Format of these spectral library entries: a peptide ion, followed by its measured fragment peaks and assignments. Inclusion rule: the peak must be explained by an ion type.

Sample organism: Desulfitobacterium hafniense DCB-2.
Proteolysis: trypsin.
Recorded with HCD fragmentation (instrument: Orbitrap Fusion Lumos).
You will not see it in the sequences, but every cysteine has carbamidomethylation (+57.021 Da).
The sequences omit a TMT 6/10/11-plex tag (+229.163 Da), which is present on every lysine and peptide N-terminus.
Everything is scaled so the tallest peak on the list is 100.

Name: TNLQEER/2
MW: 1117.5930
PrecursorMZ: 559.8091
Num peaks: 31
101.07 7 imm. Q
102.06 16 imm. E
112.09 8 imm. R-NH3
158.09 27 y1-NH3
175.12 100 y1
228.14 5 internal-NL
230.17 54 cleaved tag
258.11 7 internal-QE
286.15 5 y2-H2O
287.14 13 y2-NH3
303.23 9 a1
304.16 90 y2
331.22 16 b1
417.27 5 a2
433.21 6 y3
445.26 49 b2
530.35 25 a3
550.80 27 precursor-H2O 2+
551.30 8 precursor-NH3 2+
658.41 15 a4
668.40 8 b4-H2O
674.35 7 y5
686.41 50 b4
771.37 7 y6-NH3
787.46 17 a5
788.39 16 y6
797.44 6 b5-H2O
798.42 6 b5-NH3
815.45 53 b5
916.50 5 a6
944.49 11 b6
Certainty: 95%

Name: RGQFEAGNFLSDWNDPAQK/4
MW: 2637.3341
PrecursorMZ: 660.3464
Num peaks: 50
120.08 31 imm. F
141.10 11 internal-PA-CO
159.09 65 imm. W
169.10 9 internal-PA
185.09 4 internal-DP-CO
213.09 3 internal-DP
230.17 21 cleaved tag
274.12 10 internal-DW-CO
297.16 4 internal-PAQ
302.12 5 internal-DW
328.21 3 y4-NH3 2+
336.72 22 y4 2+
376.28 47 y1
416.16 5 internal-DWN
424.24 12 b5 2+
459.76 6 b6 2+
486.33 4 y2-H2O
487.31 18 y2-NH3
488.27 14 b7 2+
504.34 56 y2
536.78 4 b8-NH3 2+
545.29 100 b8 2+
554.33 5 b3-NH3
558.35 5 y3-NH3
575.38 47 y3
610.31 5 b9-NH3 2+
618.83 59 b9 2+
655.40 4 y4-NH3
672.43 83 y4
675.37 20 b10 2+
701.40 4 b4-NH3
709.88 5 b11-H2O 2+
718.89 10 b11 2+
767.39 10 b12-H2O 2+
767.89 11 b12-NH3 2+
776.40 74 b12 2+
787.46 10 y5
830.44 7 b5-NH3
847.47 9 b5
901.50 6 y6
926.46 5 b14 2+
975.46 4 b15-NH3 2+
975.53 7 b7
983.98 10 b15 2+
1061.58 5 a8
1072.55 7 b8-NH3
1089.57 27 b8
1208.65 13 a9
1236.64 8 b9
1551.79 6 b12
Certainty: 99%

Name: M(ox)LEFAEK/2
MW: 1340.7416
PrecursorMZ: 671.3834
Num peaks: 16
230.17 29 cleaved tag
376.28 12 y1
377.21 4 b1
426.30 5 b2-CH4SO
505.32 7 y2
555.34 16 b3-CH4SO
576.36 10 y3
619.34 2 b3
639.38 100 precursor-CH4SO 2+
702.41 9 b4-CH4SO
723.43 12 y4
773.45 8 b5-CH4SO
834.46 1 y5-H2O
852.47 9 y5
902.49 8 b6-CH4SO
965.56 9 y6
Certainty: 99%

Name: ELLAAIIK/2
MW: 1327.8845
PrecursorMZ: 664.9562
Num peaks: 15
230.17 100 cleaved tag
331.22 22 a1
359.22 79 b1
376.28 31 y1
454.29 16 b2-H2O
472.30 46 b2
489.36 45 y2
585.39 45 b3
602.45 26 y3
656.43 66 b4
673.49 27 y4
727.46 65 b5
744.52 35 y5
840.55 47 b6
857.61 26 y6
Certainty: 99%